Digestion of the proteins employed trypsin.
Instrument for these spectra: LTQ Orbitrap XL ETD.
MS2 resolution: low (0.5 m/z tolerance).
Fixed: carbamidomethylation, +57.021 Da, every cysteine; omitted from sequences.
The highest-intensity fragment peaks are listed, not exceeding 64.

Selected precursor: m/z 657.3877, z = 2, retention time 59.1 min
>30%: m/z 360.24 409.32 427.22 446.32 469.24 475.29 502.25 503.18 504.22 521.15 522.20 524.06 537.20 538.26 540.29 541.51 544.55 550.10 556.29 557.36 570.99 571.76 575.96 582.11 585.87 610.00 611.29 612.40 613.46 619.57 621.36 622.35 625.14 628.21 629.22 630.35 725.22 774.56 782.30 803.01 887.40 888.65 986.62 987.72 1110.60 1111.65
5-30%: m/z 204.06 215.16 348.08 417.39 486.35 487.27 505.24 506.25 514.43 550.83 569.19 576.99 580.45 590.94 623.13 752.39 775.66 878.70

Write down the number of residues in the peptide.
13 residues.

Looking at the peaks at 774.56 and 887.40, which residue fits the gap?
The separation is 112.84, consistent with leucine or isoleucine (L/I) at residue mass 113.08.

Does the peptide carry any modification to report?
No modifications to list.

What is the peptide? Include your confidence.
1) TLIVLEGIDGVGK 99%

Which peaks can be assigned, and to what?
204.06 = y2; 360.24 = y4; 475.29 = y5; 774.56 = y8; 887.40 = y9; 986.62 = y10; 215.16 = b2; 427.22 = b4; 540.29 = b5; 1110.60 = b11; 409.32 = b4-H2O; 775.66 = y8 13C; 987.72 = y10 13C; 1111.65 = b11 13C

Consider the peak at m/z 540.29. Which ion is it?
That's b5 at m/z 540.29, in other words the first 5 residues (TLIVL), charge 1+.

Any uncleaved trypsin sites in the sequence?
The peptide contains none.

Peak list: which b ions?
b2, b4, b5 and b11.

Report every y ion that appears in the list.
y2, y4, y5, y8, y9 and y10.